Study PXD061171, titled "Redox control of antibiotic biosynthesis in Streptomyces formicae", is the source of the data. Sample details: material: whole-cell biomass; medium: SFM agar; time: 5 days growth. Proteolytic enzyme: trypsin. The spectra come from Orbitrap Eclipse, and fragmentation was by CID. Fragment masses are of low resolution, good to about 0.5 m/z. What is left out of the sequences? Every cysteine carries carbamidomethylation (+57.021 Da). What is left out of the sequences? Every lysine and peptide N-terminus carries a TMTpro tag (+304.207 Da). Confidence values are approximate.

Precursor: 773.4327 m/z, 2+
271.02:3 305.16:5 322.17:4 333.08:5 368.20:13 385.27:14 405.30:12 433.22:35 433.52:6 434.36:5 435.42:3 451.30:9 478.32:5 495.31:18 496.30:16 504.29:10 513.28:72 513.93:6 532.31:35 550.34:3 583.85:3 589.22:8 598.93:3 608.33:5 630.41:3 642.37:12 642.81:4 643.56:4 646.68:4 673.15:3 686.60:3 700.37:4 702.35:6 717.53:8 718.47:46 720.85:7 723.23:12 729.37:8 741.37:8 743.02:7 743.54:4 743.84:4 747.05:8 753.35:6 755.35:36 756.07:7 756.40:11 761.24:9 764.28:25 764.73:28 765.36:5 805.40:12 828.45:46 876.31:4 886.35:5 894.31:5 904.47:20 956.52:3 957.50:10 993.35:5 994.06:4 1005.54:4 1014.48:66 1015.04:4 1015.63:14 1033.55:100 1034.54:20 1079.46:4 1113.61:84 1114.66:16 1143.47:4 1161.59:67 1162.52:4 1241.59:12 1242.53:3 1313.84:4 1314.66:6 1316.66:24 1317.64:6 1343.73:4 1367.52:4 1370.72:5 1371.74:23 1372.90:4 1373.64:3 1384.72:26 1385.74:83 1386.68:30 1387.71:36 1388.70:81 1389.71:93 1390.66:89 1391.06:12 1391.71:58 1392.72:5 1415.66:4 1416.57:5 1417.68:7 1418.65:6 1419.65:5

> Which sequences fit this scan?
* QVGESVEQPLR [0.99]

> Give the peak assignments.
385.27 y3 +PLR, 513.28 y4 +Q, 642.37 y5 +E, 741.37 y6 +V, 828.45 y7 +S, 957.50 y8 +E, 1014.48 y9 +G, 1113.61 y10 +V, 433.22 b1 +Q, 532.31 b2 +V, 718.47 b4 +GE, 805.40 b5 +S, 904.47 b6 +V, 1033.55 b7 +E, 1161.59 b8 +Q, 1371.74 b10 +PL, 368.20 y3-NH3, 495.31 y4-H2O, 700.37 b4-H2O, 1241.59 b9-NH3, 405.30 a1, 504.29 a2, 1005.54 a7, 1343.73 a10, 764.73 precursor-H2O++, 1034.54 b7 isotope, 1114.66 y10 isotope, 1162.52 b8 isotope, 1242.53 b9-NH3 isotope, 1372.90 b10 isotope